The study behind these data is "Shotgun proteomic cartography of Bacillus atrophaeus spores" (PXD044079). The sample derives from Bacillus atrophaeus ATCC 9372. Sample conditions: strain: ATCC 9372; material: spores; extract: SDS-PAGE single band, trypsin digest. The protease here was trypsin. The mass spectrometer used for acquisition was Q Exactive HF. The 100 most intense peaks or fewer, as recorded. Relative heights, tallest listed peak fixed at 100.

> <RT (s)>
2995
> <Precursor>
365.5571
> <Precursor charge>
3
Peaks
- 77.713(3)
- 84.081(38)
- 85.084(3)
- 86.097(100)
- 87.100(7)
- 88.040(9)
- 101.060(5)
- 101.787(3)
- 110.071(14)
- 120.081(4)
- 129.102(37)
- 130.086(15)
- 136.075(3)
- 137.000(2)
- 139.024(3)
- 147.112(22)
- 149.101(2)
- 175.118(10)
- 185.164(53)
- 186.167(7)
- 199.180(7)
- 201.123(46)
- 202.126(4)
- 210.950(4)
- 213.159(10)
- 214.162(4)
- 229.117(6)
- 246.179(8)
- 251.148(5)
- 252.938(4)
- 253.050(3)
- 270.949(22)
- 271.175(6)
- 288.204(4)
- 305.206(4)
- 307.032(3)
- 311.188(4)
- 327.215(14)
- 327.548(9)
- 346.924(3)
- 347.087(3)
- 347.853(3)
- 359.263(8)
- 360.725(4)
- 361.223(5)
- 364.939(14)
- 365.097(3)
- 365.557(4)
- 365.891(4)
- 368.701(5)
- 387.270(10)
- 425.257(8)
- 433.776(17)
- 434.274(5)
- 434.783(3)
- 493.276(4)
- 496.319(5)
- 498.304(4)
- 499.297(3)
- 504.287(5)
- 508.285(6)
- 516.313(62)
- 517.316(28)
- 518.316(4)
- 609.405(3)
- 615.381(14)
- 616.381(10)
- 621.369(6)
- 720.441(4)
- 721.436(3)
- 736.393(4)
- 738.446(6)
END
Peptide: DIKELHLVK (prob. 0.99)
Molecular formula: C50H87N13O14
Bond coverage: 8 of 8
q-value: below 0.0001
Taxon: Bacillus atrophaeus
Residues the ladder does not order: none
Peaks accounted for:
84.081: imm. K-NH3
85.084: imm. K-NH3 isotope
86.097: imm. L/I
87.100: imm. L/I isotope
88.040: a1
110.071: imm. H
129.102: y1-H2O
130.086: y1-NH3
147.112: y1
185.164: int LV-CO
186.167: int LV-CO isotope
201.123: a2
202.126: a2 isotope
213.159: int LV
214.162: int LV isotope
229.117: b2
246.179: y2
251.148: int LH
305.206: y5²⁺
327.215: y8³⁺
327.548: y8³⁺ isotope
359.263: y3
360.725: y6-H2O²⁺
365.557: precursor³⁺
365.891: precursor³⁺ isotope
368.701: b6²⁺
425.257: y7-NH3²⁺
433.776: y7²⁺
434.274: y7²⁺ isotope
493.276: int ELHL
496.319: y4
508.285: int KELH
609.405: y5
720.441: y6-H2O
736.393: b6
738.446: y6